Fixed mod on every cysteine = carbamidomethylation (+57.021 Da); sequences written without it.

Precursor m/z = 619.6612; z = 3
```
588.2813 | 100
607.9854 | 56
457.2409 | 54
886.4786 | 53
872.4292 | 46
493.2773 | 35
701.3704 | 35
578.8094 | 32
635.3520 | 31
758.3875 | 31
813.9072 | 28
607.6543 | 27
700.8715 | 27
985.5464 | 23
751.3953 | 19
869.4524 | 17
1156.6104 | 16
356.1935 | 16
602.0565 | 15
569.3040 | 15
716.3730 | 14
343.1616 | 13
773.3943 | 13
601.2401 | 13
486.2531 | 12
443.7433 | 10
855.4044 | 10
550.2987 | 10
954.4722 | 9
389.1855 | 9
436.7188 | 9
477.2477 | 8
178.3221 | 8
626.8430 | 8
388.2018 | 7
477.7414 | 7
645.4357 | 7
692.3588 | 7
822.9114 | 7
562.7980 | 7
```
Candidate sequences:
- VLNNQFGIVNGLMTTVH: 99%
Formula: C82H133N23O24S
Theoretical neutral mass: 1855.9615 Da
Precursor mass error: +0.2 ppm
Matched intensity: 61%
Backbone bonds with an ion: 11 of 16
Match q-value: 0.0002
Neutral mass: 1855.962 Da
Specificity: one end was not made by the enzyme
Order not fixed by the main ion series: V1-L2, N3-Q5, T15-H17
Matched peaks: 588.2813 = y5 | 457.2409 = y4 | 886.4786 = b8 | 872.4292 = y8 | 701.3704 = y6 | 758.3875 = y7 | 813.9072 = y15-H2O++ | 985.5464 = b9 | 869.4524 = b8-NH3 | 1156.6104 = b11 | 356.1935 = y3 | 569.3040 = b5 | 716.3730 = b6 | 773.3943 = b7 | 486.2531 = y9++ | 855.4044 = y8-NH3 | 954.4722 = y9-NH3 | 436.7188 = y8++ | 477.2477 = y9-H2O++ | 477.7414 = y9-NH3++ | 822.9114 = y15++ | 562.7980 = y11-NH3++

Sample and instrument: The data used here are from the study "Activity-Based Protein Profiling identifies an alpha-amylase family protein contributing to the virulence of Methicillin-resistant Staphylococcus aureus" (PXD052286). The specimen is from Staphylococcus aureus. Conditions of this sample: strain: USA300 JE2; material: cells; medium: tryptic soy agar with 100 mM MgCl2; time: 24 h growth; extract: streptavidin enrichment of probe-labelled proteins. Peptides were generated by digestion with trypsin. Tandem mass spectra were obtained on LTQ Orbitrap by means of CID fragmentation.